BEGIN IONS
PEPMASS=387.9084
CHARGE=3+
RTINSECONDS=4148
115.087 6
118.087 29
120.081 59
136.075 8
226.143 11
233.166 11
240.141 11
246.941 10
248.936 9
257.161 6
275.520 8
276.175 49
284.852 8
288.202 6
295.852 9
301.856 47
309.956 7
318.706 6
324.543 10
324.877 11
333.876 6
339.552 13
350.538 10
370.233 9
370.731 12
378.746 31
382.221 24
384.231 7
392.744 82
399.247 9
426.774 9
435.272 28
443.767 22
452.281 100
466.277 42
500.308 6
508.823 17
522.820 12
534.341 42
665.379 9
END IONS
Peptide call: RRIKTEFLV (high)
Modifications: none
Molecular formula: C53H92N16O13
Monoisotopic mass: 1160.7030 Da
Precursor mass error: +0.3 ppm
Intensity explained: 29%
Cleavages seen: 3 of 8
Precursor neutral mass: 1160.703 Da
Assigned peaks: {"y1": 118.087, "b6²⁺": 392.744, "b7²⁺": 466.277, "b8²⁺": 522.820, "b6-NH3²⁺": 384.231, "immonium F": 120.081}

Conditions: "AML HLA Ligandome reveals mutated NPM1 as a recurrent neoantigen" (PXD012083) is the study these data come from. Material from Homo sapiens was analysed. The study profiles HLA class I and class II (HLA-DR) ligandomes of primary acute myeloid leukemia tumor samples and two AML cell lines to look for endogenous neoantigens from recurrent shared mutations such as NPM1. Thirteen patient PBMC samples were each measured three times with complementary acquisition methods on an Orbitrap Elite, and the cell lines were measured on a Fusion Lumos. Recorded for this sample: material: peripheral blood mononuclear cells; clinical group: acute myeloid leukemia; extract: HLA-bound peptides (immunoprecipitation). Which protease was used? None; the peptides were measured undigested. Method used for fragmentation: HCD.